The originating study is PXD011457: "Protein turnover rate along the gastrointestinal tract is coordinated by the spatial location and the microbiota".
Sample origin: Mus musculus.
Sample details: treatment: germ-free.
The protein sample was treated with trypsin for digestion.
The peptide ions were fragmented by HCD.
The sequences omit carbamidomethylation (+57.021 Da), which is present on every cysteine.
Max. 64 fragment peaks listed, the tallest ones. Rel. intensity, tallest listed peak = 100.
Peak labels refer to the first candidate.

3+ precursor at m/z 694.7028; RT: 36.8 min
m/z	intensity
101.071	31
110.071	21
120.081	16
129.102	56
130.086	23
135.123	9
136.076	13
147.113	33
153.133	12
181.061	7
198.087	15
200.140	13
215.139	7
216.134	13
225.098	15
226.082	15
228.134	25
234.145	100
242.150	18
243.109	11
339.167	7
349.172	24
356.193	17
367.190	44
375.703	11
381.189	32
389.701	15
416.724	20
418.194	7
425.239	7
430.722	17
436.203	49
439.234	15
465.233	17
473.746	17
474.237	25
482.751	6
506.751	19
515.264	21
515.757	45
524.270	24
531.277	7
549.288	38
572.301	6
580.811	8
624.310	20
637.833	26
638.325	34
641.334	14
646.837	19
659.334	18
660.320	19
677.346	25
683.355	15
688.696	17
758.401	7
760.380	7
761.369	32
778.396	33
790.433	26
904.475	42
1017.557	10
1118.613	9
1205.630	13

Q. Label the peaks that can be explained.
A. {"y1": 147.113, "y2": 234.145, "y3": 349.172, "y4": 436.203, "y5": 549.288, "y6": 677.346, "y7": 790.433, "y8": 904.475, "y9": 1017.557, "y10": 1118.613, "y11": 1205.630, "b2": 243.109, "b3": 356.193, "b5": 641.334, "b6": 778.396, "b6++": 389.701, "b7++": 439.234, "b8++": 482.751, "b11++": 646.837, "y1-H2O": 129.102, "y1-NH3": 130.086, "y2-H2O": 216.134, "y4-H2O": 418.194, "y5-H2O": 531.277, "y6-H2O": 659.334, "y6-NH3": 660.320, "b2-H2O": 225.098, "b2-NH3": 226.082, "b3-NH3": 339.167, "b5-NH3": 624.310, "b6-H2O": 760.380, "b6-NH3": 761.369, "b6-NH3++": 381.189, "b7-NH3++": 430.722, "b8-H2O++": 473.746, "b8-NH3++": 474.237, "b9-H2O++": 524.270, "b10-H2O++": 580.811, "b11-H2O++": 637.833, "b11-NH3++": 638.325, "b13-H2O++": 758.401, "a1": 101.071, "prec-H2O+++": 688.696, "int(NL-CO)": 200.140, "int(TL)": 215.139, "int(NL)": 228.134, "int(IQ)": 242.150, "Imm-H": 110.071}

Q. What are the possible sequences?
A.
1. QNLERHVSTLNIQLSDSK (prob. 99%)

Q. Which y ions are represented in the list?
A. y1, y2, y3, y4, y5, y6, y7, y8, y9, y10 and y11.

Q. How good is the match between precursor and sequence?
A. By calculation the m/z is 694.7028, which means an error of 0.0 ppm.